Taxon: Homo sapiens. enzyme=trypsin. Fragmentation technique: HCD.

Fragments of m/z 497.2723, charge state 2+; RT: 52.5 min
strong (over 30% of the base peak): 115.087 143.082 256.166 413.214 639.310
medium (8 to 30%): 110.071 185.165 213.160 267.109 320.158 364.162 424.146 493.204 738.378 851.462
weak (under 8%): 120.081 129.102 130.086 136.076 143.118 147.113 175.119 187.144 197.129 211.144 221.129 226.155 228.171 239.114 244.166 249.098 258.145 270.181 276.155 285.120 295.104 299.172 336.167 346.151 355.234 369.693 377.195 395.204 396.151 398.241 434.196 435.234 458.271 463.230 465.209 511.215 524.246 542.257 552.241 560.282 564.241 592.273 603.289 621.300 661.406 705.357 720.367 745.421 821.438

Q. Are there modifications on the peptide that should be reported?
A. Yes, the peptide is modified: carbamylation on the N-terminus.

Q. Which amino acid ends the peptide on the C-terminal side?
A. Lysine, written K.

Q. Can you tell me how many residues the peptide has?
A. Residue count: 8.

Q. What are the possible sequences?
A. [Carbamyl]-VLVPEHEK (near certain)

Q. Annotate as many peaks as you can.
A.
* 147.11 = y1
* 276.16 = y2
* 413.21 = y3
* 542.26 = y4
* 639.31 = y5
* 320.16 = y5(2+)
* 738.38 = y6
* 369.69 = y6(2+)
* 851.46 = y7
* 143.08 = b1
* 256.17 = b2
* 355.23 = b3
* 129.10 = y1-H2O
* 130.09 = y1-NH3
* 258.15 = y2-H2O
* 395.20 = y3-H2O
* 524.25 = y4-H2O
* 621.30 = y5-H2O
* 720.37 = y6-H2O
* 115.09 = a1
* 228.17 = a2
* 185.17 = internal-LV-CO
* 197.13 = internal-VP
* 213.16 = internal-LV
* 239.11 = internal-EH-CO
* 249.10 = internal-EH-H2O
* 267.11 = internal-EH
* 346.15 = internal-PEH-H2O
* 364.16 = internal-PEH
* 396.15 = internal-EHE
* 463.23 = internal-VPEH
* 493.20 = internal-PEHE
* 110.07 = H immonium

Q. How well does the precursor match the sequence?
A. The m/z should be 497.2718 in theory, so the error is +1.0 ppm.

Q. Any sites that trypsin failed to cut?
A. No.

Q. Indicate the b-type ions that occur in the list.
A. b1, b2 and b3.